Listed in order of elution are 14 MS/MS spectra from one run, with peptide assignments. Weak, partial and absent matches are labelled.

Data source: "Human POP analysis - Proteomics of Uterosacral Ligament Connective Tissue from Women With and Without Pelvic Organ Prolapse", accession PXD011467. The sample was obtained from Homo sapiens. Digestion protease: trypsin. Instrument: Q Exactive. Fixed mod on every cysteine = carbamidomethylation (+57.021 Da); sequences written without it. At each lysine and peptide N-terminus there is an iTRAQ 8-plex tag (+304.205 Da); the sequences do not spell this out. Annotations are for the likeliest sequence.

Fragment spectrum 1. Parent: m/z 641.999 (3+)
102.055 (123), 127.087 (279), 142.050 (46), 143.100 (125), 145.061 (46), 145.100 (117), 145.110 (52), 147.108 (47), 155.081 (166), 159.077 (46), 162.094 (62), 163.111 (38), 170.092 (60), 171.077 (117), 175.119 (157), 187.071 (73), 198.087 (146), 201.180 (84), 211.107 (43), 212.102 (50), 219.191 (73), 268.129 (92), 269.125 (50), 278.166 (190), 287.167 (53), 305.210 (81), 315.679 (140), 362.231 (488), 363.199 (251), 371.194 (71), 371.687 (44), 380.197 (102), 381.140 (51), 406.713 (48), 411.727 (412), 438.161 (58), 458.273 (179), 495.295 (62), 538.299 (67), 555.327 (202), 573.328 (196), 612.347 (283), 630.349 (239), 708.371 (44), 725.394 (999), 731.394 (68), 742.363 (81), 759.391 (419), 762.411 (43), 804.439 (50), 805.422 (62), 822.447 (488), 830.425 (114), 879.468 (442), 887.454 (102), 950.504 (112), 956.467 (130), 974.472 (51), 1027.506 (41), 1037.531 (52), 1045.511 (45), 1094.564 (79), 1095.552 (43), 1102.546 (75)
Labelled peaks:
m/z 102.06: E immonium
m/z 127.09: internal GP-CO
m/z 145.06: internal GS
m/z 155.08: internal GP
m/z 159.08: internal SA
m/z 171.08: internal P[+15.9949]G
m/z 175.12: y1
m/z 187.07: internal GE
m/z 211.11: internal PP[+15.9949]
m/z 212.10: internal PN
m/z 268.13: internal GPP[+15.9949]
m/z 269.13: internal PNG
m/z 278.17: y5++
m/z 362.23: b1
m/z 363.20: y7++
m/z 411.73: y8++
m/z 458.27: y4
m/z 538.30: y5-NH3
m/z 555.33: y5
m/z 573.33: b3
m/z 612.35: y6
m/z 630.35: b4
m/z 708.37: y7-NH3
m/z 725.39: y7
m/z 731.39: a5
m/z 742.36: b5-NH3
m/z 759.39: b5
m/z 805.42: y8-NH3
m/z 822.45: y8
m/z 830.43: b6
m/z 879.47: y9
m/z 887.45: b7
m/z 950.50: y10
m/z 956.47: b8-H2O
m/z 974.47: b8
m/z 1027.51: b9-H2O
m/z 1037.53: y11
m/z 1045.51: b9
m/z 1094.56: y12
m/z 1102.55: b10
First choice: GPNGEAGSAGPP[+15.9949]GPP[+15.9949]GLR, probability 75%
Observed mass: 1922.975 Da

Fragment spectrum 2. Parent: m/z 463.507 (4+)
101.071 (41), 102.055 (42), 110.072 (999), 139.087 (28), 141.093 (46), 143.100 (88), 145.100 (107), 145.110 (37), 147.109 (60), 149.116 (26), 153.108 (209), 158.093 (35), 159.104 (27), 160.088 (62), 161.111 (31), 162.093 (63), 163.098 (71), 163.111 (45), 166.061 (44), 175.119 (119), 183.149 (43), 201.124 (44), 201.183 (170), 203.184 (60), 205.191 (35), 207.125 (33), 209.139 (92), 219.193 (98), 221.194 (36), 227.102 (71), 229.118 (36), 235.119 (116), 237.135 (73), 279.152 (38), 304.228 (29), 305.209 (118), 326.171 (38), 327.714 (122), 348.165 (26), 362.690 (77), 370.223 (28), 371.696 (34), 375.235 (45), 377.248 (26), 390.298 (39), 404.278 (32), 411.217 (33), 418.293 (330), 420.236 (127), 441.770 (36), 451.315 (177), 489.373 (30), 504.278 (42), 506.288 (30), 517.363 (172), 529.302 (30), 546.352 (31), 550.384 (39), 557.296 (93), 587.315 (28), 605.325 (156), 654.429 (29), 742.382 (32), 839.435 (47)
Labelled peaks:
m/z 102.06: E immonium
m/z 110.07: H immonium
m/z 158.09: y1-NH3
m/z 175.12: y1
m/z 201.12: internal TV
m/z 207.13: internal PH-CO
m/z 209.14: internal VH-CO
m/z 227.10: internal EP
m/z 229.12: internal VE
m/z 235.12: internal PH
m/z 237.14: internal VH
m/z 327.71: b3++
m/z 362.69: y6-H2O++
m/z 371.70: y6++
m/z 375.24: y3
m/z 377.25: b4++
m/z 390.30: a1
m/z 411.22: y7-H2O++
m/z 418.29: b1
m/z 441.77: b5++
m/z 489.37: a2
m/z 504.28: y4
m/z 506.29: b6++
m/z 517.36: b2
m/z 587.32: y5-H2O
m/z 605.33: y5
m/z 654.43: b3
m/z 742.38: y6
m/z 839.44: y7
First choice: LVHVEEPHTETVR isolated at M+1, probability 99%
Theoretical neutral mass: 1849.0001 Da; Share of listed intensity explained: 57%; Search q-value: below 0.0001; Source protein: Alpha-2-macroglobulin (A2M, P01023); Residues: 720-732; Protein's organism: Homo sapiens; Observed mass: 1849.999 Da (M+1 peak)

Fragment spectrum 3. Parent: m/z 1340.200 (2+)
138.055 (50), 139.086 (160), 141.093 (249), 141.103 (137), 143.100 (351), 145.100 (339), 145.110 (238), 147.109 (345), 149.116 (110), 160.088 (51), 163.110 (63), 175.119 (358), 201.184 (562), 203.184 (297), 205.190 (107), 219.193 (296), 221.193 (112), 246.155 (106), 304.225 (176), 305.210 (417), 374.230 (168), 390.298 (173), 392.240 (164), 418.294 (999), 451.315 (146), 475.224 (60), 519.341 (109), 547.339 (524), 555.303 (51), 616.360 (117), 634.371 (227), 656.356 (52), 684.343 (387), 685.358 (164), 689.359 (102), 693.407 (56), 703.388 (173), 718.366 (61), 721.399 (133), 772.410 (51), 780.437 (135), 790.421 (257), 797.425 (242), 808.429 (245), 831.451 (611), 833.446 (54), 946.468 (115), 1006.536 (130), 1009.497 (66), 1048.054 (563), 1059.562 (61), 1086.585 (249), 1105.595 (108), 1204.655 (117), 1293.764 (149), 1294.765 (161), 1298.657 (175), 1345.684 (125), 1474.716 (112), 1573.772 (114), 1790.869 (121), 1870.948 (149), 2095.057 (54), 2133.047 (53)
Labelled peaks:
m/z 175.12: y1
m/z 246.16: y2
m/z 305.21: tag ion
m/z 390.30: a1
m/z 418.29: b1
m/z 519.34: a2
m/z 547.34: b2
m/z 616.36: b3-H2O
m/z 634.37: b3
m/z 693.41: a4
m/z 703.39: b4-H2O
m/z 718.37: y6
m/z 721.40: b4
m/z 780.44: a5
m/z 790.42: b5-H2O
m/z 808.43: b5
m/z 831.45: y7
m/z 946.47: y8
m/z 1006.54: b7
m/z 1059.56: y9
m/z 1105.60: b8
m/z 1204.66: b9
m/z 1345.68: y12
m/z 1474.72: y13
m/z 1573.77: y14
m/z 1870.95: y17
First choice: IESSSPTVVEGQTLDLNCVVAR isolated at M+1, probability 99%
Theoretical neutral mass: 2677.3899 Da; Share of listed intensity explained: 45%; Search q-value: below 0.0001; Source protein: Basement membrane-specific heparan sulfate proteoglycan core protein (HSPG2, P98160); Residues: 2634-2655; Protein's organism: Homo sapiens; Observed mass: 2678.385 Da (M+1 peak)

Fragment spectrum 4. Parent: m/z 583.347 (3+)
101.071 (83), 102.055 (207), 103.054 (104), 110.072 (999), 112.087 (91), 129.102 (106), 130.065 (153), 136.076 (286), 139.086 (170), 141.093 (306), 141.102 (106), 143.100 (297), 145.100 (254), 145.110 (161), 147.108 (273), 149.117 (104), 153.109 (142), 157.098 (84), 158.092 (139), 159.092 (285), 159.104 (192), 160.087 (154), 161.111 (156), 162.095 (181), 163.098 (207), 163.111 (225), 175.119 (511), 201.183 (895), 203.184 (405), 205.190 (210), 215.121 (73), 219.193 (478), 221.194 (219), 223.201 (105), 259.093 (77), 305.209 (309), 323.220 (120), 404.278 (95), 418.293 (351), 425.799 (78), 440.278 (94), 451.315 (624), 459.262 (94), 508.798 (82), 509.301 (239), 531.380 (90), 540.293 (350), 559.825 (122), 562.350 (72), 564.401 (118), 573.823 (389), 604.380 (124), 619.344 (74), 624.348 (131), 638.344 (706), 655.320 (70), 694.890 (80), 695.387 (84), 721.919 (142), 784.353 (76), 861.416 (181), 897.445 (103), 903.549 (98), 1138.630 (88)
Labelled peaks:
m/z 102.06: E immonium
m/z 112.09: R-NH3 immonium
m/z 158.09: y1-NH3
m/z 175.12: y1
m/z 418.29: b1
m/z 425.80: b2++
m/z 540.29: y4
m/z 604.38: b5++
m/z 655.32: y5
m/z 784.35: y6
m/z 897.45: y7
First choice: LKLEDFFAR isolated at M+1, probability 90%
Theoretical neutral mass: 1746.0290 Da; Share of listed intensity explained: 15%; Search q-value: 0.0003; Source protein: Glucose-6-phosphate 1-dehydrogenase (G6PD, P11413); Residues: 96-104; Protein's organism: Homo sapiens; Observed mass: 1747.019 Da (M+1 peak)

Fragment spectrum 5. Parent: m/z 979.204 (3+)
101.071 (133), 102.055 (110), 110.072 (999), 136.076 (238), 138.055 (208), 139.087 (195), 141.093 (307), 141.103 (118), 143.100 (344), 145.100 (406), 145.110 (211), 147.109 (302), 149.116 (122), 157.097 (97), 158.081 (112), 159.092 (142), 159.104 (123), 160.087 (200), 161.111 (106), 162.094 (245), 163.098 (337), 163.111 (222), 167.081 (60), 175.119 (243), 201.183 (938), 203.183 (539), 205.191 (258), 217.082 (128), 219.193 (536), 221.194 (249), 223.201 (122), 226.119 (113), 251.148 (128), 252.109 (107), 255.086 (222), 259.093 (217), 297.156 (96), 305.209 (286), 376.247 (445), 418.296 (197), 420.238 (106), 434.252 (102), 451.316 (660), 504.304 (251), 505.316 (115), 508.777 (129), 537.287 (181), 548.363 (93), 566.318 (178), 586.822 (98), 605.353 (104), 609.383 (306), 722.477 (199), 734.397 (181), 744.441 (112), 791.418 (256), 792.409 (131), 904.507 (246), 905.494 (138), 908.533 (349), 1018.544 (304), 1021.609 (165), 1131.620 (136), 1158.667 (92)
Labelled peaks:
m/z 101.07: Q immonium
m/z 102.06: E immonium
m/z 110.07: H immonium
m/z 305.21: tag ion
m/z 376.25: b1
m/z 451.32: y1
m/z 504.30: b2
m/z 605.35: b3
m/z 609.38: y3
m/z 722.48: y4
m/z 734.40: b4
m/z 791.42: b5
m/z 904.51: b6
m/z 908.53: y6
m/z 1018.54: b7
m/z 1021.61: y7
m/z 1131.62: b8
m/z 1158.67: y8
First choice: AQTEGINISEEALNHLGEIGTK isolated at M+3, probability 95%
Theoretical neutral mass: 2931.5763 Da; Share of listed intensity explained: 35%; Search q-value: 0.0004; Source protein: RuvB-like 1 (RUVBL1, Q9Y265); Residues: 379-400; Protein's organism: Homo sapiens; Observed mass: 2934.590 Da (M+3 peak)

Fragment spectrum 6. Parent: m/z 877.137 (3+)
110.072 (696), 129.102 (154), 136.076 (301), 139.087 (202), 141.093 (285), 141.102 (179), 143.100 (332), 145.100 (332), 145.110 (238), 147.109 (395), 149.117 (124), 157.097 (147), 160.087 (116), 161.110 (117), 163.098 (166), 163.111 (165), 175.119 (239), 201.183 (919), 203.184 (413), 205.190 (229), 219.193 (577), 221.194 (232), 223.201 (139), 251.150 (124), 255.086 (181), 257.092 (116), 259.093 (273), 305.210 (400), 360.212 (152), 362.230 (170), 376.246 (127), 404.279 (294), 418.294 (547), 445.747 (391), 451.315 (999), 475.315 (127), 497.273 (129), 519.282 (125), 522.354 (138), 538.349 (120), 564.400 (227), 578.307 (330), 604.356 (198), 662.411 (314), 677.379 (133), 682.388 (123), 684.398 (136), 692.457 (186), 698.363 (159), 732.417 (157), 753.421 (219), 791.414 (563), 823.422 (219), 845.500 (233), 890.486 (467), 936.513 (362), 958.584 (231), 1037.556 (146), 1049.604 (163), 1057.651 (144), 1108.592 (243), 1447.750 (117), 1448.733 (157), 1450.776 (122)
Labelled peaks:
m/z 305.21: tag ion
m/z 451.32: y1
m/z 564.40: y2
m/z 578.31: b3
m/z 677.38: b4
m/z 692.46: y4
m/z 791.41: b5
m/z 890.49: b6
m/z 1037.56: b7
m/z 1108.59: b8
First choice: SADVNVFAIGVEDADEGALK isolated at M+1, probability 99%
Theoretical neutral mass: 2627.3904 Da; Share of listed intensity explained: 22%; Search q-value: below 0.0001; Source protein: Collagen alpha-3(VI) chain (COL6A3, P12111); Residues: 167-186; Protein's organism: Homo sapiens; Observed mass: 2628.389 Da (M+1 peak)

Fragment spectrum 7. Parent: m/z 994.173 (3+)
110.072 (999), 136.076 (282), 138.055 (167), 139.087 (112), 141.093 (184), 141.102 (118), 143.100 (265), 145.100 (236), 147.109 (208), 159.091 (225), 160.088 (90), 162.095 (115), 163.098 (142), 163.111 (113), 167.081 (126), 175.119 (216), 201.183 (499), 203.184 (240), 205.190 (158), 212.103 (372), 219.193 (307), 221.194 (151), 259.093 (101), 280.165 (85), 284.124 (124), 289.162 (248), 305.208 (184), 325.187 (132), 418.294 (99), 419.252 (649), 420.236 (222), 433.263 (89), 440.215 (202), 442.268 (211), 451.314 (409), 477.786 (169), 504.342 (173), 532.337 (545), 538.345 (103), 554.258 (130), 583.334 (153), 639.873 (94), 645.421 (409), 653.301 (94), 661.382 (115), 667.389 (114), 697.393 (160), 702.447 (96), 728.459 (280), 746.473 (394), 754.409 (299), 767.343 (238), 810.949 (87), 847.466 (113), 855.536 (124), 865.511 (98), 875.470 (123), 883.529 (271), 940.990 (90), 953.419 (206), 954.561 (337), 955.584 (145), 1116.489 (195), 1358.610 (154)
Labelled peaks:
m/z 110.07: H immonium
m/z 136.08: Y immonium
m/z 159.09: W immonium
m/z 175.12: y1
m/z 212.10: internal PN
m/z 289.16: y2
m/z 325.19: internal PNL
m/z 419.25: b1
m/z 433.26: b5-H2O++
m/z 440.22: internal PNLD
m/z 442.27: b5++
m/z 477.79: b6++
m/z 504.34: a2
m/z 532.34: b2
m/z 554.26: internal PNLDN
m/z 583.33: b8++
m/z 639.87: b9++
m/z 645.42: b3
m/z 653.30: y5
m/z 697.39: b10++
m/z 728.46: b4-H2O
m/z 746.47: b4
m/z 754.41: b11++
m/z 767.34: y6
m/z 810.95: b12++
m/z 855.54: a5
m/z 865.51: b5-H2O
m/z 875.47: b13++
m/z 883.53: b5
m/z 953.42: y7
m/z 954.56: b6
m/z 1116.49: y8
m/z 1358.61: y10
First choice: NIITHAPNLDNIELYWNSYNNR isolated at M+2, probability 99%
Theoretical neutral mass: 2977.4989 Da; Share of listed intensity explained: 62%; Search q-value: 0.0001; Source protein: Protein NDRG2 (NDRG2, Q9UN36); Residues: 219-240; Protein's organism: Homo sapiens; Observed mass: 2979.497 Da (M+2 peak)

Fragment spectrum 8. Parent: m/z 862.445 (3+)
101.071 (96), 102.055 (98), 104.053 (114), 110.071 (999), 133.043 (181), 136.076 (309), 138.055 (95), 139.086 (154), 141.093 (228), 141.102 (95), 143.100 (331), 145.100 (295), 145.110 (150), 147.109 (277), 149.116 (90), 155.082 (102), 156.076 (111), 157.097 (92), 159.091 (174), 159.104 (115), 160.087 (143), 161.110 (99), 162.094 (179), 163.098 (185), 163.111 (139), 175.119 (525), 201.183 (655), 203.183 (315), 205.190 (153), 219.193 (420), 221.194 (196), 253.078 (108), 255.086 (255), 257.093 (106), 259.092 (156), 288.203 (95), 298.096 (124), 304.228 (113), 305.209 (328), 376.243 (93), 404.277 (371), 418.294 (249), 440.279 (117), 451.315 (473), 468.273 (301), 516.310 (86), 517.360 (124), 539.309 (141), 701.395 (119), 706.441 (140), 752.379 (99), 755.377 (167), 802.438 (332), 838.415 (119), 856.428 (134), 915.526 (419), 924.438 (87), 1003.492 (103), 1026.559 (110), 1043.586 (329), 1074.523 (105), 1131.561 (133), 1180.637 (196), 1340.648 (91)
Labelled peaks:
m/z 101.07: Q immonium
m/z 102.06: E immonium
m/z 110.07: H immonium
m/z 133.04: C(cam) immonium
m/z 136.08: Y immonium
m/z 175.12: y1
m/z 305.21: tag ion
m/z 440.28: a1
m/z 468.27: b1
m/z 516.31: y4
m/z 539.31: b2
m/z 701.40: y6
m/z 755.38: b4
m/z 802.44: y7
m/z 838.42: b5-H2O
m/z 856.43: b5
m/z 915.53: y8
m/z 1003.49: b6
m/z 1026.56: y9-NH3
m/z 1043.59: y9
m/z 1074.52: b7
m/z 1131.56: b8
m/z 1180.64: y10
m/z 1340.65: y11
First choice: YATDTFAGLCHQLTNALVER isolated at M+1, probability 99%
Theoretical neutral mass: 2583.3058 Da; Share of listed intensity explained: 42%; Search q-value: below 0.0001; Source protein: COP9 signalosome complex subunit 3 (COPS3, Q9UNS2); Residues: 95-114; Protein's organism: Homo sapiens; Observed mass: 2584.313 Da (M+1 peak)

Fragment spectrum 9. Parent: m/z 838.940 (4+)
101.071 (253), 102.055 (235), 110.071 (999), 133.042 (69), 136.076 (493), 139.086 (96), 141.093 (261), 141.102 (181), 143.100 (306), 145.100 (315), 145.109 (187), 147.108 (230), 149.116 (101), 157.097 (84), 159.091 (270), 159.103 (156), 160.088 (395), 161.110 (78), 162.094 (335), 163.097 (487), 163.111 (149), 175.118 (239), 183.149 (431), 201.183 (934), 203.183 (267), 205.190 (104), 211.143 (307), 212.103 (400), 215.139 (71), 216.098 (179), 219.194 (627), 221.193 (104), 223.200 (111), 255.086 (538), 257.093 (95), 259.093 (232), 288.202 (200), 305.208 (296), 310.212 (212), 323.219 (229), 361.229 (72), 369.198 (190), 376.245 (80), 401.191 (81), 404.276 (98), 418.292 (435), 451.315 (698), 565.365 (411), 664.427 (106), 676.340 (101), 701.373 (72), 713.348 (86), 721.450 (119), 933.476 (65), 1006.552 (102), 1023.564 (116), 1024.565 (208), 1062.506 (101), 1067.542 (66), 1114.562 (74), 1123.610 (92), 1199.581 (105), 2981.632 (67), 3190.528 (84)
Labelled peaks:
m/z 101.07: Q immonium
m/z 102.06: E immonium
m/z 110.07: H immonium
m/z 136.08: Y immonium
m/z 175.12: y1
m/z 305.21: tag ion
m/z 310.21: internal VPI
m/z 369.20: y3
m/z 418.29: b1
m/z 565.37: b2
m/z 664.43: b3
m/z 713.35: y6
m/z 721.45: b4
m/z 1006.55: b7-NH3
m/z 1023.56: b7
m/z 1024.57: b7 M+1
m/z 1062.51: y9
m/z 1114.56: y19++
m/z 1199.58: y10
First choice: IFVGSSQVPIVFENTDLHSYVVMNHGR isolated at M+3, probability 55%; IFVGSSQ[+0.9840]VPIVFENTDLHSYVVMNHGR isolated at M+2, probability 30%
Source protein: Nidogen-1 (NID1, P14543); Residues: 442-468; Protein's organism: Homo sapiens; Observed mass: 3351.731 Da (M+3 peak)

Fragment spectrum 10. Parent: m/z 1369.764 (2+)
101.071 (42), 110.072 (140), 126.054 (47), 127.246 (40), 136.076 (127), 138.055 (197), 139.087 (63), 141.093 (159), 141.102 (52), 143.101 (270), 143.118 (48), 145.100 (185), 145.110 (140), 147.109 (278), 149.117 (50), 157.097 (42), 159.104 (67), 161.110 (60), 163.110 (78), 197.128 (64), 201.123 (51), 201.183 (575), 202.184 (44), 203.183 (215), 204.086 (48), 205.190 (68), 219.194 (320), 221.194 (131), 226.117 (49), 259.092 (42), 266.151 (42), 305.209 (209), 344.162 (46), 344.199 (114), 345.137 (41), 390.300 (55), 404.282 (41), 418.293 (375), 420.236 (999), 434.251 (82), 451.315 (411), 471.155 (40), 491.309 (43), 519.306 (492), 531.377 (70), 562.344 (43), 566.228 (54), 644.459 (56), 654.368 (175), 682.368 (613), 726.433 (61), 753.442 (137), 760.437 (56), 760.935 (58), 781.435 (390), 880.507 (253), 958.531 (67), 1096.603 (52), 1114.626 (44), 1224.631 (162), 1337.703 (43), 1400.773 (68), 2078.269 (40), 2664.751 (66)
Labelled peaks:
m/z 101.07: Q immonium
m/z 136.08: Y immonium
m/z 197.13: internal PV
m/z 201.12: internal VT
m/z 305.21: tag ion
m/z 345.14: internal TDQ
m/z 420.24: b1
m/z 451.32: y1
m/z 491.31: a2
m/z 519.31: b2
m/z 562.34: y2-NH3
m/z 654.37: a3
m/z 682.37: b3
m/z 726.43: y3
m/z 753.44: a4
m/z 781.44: b4
m/z 880.51: b5
m/z 958.53: y5
m/z 1224.63: b8
m/z 1337.70: b9
m/z 1400.77: y9
First choice: DVYVVTDQIPVFVTMFQK isolated at M+1, probability 99%
Theoretical neutral mass: 2736.5022 Da; Share of listed intensity explained: 49%; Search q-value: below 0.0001; Source protein: Transmembrane glycoprotein NMB (GPNMB, Q14956); Residues: 228-245; Protein's organism: Homo sapiens; Observed mass: 2737.513 Da (M+1 peak)

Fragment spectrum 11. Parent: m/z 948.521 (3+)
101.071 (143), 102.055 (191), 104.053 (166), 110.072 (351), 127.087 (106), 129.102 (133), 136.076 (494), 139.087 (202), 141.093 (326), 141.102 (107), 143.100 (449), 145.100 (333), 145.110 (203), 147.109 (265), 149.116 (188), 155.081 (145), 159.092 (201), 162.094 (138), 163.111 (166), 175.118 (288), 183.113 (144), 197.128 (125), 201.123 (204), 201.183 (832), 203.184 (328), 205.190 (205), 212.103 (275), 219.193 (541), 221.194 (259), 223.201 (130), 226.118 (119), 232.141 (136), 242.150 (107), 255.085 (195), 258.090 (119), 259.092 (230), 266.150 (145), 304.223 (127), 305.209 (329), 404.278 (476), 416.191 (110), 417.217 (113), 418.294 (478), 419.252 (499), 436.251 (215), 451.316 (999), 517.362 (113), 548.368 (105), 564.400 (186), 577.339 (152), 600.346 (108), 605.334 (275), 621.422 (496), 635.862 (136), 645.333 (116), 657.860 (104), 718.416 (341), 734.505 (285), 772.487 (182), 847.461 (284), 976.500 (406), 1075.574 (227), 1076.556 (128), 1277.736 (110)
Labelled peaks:
m/z 101.07: Q immonium
m/z 102.06: E immonium
m/z 104.05: M immonium
m/z 159.09: W immonium
m/z 305.21: tag ion
m/z 416.19: internal GPNF
m/z 419.25: b1
m/z 451.32: y1
m/z 564.40: y2
m/z 577.34: a2
m/z 605.33: b2
m/z 621.42: y3
m/z 718.42: b3
m/z 734.51: y4
m/z 847.46: b4
m/z 976.50: b5
m/z 1075.57: b6
m/z 1277.74: y9
First choice: NWIEEVTGMSIGPNFQLGLK isolated at M+2, probability 99%
Theoretical neutral mass: 2840.5356 Da; Share of listed intensity explained: 34%; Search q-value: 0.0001; Source protein: Calponin-3 (CNN3, Q15417); Residues: 34-53; Protein's organism: Homo sapiens; Observed mass: 2842.541 Da (M+2 peak)

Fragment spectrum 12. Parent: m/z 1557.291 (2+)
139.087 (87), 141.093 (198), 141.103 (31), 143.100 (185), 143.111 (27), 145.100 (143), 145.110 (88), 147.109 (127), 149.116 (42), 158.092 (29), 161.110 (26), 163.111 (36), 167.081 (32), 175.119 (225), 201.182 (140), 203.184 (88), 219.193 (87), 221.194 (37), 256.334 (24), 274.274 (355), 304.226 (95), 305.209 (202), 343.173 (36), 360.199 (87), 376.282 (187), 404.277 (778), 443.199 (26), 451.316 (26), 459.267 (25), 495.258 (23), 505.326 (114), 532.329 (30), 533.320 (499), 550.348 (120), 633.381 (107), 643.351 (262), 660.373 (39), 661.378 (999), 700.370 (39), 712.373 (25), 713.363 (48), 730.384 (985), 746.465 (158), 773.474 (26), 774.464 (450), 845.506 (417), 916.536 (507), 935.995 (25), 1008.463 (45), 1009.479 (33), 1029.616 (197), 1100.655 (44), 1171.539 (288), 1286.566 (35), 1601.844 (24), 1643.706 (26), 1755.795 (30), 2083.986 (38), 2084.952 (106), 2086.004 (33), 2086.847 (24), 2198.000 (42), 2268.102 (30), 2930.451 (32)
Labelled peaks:
m/z 158.09: y1-NH3
m/z 175.12: y1
m/z 343.17: y3-NH3
m/z 360.20: y3
m/z 376.28: a1
m/z 404.28: b1
m/z 459.27: y4
m/z 505.33: a2
m/z 533.32: b2
m/z 633.38: a3
m/z 643.35: y6
m/z 661.38: b3
m/z 712.37: y7-H2O
m/z 713.36: y7-NH3
m/z 730.38: y7
m/z 746.47: a4
m/z 774.46: b4
m/z 845.51: b5
m/z 916.54: b6
m/z 1008.46: y9
m/z 1029.62: b7
m/z 1100.66: b8
m/z 1171.54: y10
m/z 1286.57: y11
m/z 1755.80: y15
m/z 2083.99: y18
m/z 2268.10: y20
First choice: VEQIAAIAQELNELDYYDSPSVNAR isolated at M+1, probability 80%; VEQIAAIAQELN[+0.9840]ELDYYDSPSVNAR, probability 15%
Source protein: Alpha-actinin-1 (ACTN1, P12814); Residues: 451-475; Protein's organism: Homo sapiens; Observed mass: 3112.567 Da (M+1 peak)

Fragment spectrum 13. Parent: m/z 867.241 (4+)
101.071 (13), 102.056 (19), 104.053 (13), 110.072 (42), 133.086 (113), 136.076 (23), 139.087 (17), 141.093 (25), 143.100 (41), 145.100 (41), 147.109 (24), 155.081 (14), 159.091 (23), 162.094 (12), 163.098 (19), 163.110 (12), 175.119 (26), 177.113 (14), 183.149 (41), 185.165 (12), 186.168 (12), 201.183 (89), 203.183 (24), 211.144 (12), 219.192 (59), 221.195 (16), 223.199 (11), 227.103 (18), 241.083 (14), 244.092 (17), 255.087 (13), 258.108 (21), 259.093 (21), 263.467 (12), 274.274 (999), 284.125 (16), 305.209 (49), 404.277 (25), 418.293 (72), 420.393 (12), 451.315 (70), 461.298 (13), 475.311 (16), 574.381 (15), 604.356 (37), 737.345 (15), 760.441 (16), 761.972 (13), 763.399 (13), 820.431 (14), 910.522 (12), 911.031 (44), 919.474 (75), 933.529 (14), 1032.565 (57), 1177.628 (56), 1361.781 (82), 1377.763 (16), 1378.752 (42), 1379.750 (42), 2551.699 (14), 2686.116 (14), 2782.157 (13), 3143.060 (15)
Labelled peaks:
m/z 101.07: Q immonium
m/z 102.06: E immonium
m/z 136.08: Y immonium
m/z 159.09: W immonium
m/z 175.12: y1
m/z 305.21: tag ion
m/z 418.29: b1
m/z 475.31: b2
m/z 604.36: b3
m/z 763.40: y7
m/z 820.43: y8
m/z 910.52: y14++
m/z 911.03: y14++ M+1
m/z 919.47: b5
m/z 1032.57: b6
m/z 1177.63: y11
First choice: IGEWELIQESGVPLKPLFGPGYTGIR isolated at M+1, probability 90%
Theoretical neutral mass: 3463.9329 Da; Share of listed intensity explained: 20%; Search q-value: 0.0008; Source protein: Ubiquitin carboxyl-terminal hydrolase 5 (USP5, P45974); Residues: 304-329; Protein's organism: Homo sapiens; Observed mass: 3464.935 Da (M+1 peak)

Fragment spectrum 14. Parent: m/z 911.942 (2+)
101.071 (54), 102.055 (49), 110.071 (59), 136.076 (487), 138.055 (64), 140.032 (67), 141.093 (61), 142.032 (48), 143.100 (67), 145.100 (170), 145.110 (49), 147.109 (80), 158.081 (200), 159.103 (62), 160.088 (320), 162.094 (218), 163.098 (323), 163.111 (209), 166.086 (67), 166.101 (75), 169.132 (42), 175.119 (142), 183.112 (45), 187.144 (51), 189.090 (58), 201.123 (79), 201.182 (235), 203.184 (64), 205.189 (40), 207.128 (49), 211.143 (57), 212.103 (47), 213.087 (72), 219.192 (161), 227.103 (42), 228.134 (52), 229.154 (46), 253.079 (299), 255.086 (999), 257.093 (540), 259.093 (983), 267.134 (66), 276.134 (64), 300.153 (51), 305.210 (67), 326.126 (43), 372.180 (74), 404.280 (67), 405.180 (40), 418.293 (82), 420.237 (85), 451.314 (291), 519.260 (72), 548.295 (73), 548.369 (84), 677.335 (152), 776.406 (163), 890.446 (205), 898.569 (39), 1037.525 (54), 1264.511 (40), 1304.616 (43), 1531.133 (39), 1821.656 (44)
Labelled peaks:
m/z 101.07: Q immonium
m/z 102.06: E immonium
m/z 136.08: Y immonium
m/z 166.09: y1
m/z 267.13: y2
m/z 305.21: tag ion
m/z 420.24: b1
m/z 548.30: b2
m/z 677.34: b3
m/z 776.41: b4
m/z 890.45: b5
m/z 1037.53: b6
First choice: DQEVNFQEYVTF, probability 95%
Theoretical neutral mass: 1821.8728 Da; Share of listed intensity explained: 17%; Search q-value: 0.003; Source protein: Protein S100-A6 (S100A6, P06703); Residues: 65-76; Protein's organism: Homo sapiens; Observed mass: 1821.869 Da